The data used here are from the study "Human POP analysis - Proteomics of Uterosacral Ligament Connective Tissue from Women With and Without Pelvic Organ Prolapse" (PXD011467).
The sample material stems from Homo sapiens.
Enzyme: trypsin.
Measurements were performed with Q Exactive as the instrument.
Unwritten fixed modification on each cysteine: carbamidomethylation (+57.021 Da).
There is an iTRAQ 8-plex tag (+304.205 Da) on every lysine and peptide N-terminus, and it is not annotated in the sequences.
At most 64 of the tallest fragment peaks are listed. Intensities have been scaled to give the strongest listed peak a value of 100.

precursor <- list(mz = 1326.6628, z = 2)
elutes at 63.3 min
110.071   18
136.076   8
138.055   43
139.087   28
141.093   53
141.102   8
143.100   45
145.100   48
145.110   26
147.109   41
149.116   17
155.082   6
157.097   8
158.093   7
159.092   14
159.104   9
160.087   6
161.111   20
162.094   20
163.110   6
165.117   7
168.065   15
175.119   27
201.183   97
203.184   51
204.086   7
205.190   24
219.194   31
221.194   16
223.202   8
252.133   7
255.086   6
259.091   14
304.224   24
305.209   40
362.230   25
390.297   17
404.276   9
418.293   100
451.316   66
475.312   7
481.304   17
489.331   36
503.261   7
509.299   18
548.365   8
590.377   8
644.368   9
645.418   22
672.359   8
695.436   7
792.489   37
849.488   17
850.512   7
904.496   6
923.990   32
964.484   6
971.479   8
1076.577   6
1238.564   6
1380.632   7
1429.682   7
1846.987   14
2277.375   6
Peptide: LATGSDDNCAAFFEGPPFK, 0.99
PTMs: only the fixed ones; Formula: C105[13C]14H178N28[15N]2O36S; Matched intensity: 26%; Bond coverage: 10 of 18; Protein match: WD repeat-containing protein 1 (WDR1, O75083); Position in protein: 162-180; Taxon: Homo sapiens; Neutral mass: 2651.311 Da; Order not fixed by the main ion series: G4-D7, N8-C9, F12-G15, P17-F18
Interpreted peaks:
y1: 451.32
y3: 695.44
y4: 792.49
y9^2+: 672.36
b1: 418.29
b2: 489.33
b3: 590.38
b7: 964.48
b9: 1238.56
b11: 1380.63
a1: 390.30
internal GPP: 252.13
cleaved tag: 305.21